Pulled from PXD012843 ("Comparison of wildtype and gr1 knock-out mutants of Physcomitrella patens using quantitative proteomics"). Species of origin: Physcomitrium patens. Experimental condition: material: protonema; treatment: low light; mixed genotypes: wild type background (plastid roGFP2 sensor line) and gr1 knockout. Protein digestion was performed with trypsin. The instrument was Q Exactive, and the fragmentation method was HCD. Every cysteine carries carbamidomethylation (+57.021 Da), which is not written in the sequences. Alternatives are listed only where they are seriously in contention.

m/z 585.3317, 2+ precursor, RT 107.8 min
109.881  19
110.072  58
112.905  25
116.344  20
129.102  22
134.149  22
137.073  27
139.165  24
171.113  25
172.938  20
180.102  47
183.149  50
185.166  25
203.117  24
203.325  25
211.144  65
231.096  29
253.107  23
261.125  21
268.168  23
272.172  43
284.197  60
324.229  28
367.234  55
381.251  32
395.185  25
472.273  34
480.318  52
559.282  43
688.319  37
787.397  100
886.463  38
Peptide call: IGLVVESAEPR
Confidence: high, 99%
Elemental formula: C51H88N14O17 | Intensity explained: 27% | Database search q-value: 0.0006 | Residues the ladder does not order: I1-G2, V5-E6, S7-E9, P10-R11
Peak identities: {"171.113": "b2", "272.172": "y2", "284.197": "b3", "559.282": "y5", "787.397": "y7", "886.463": "y8"}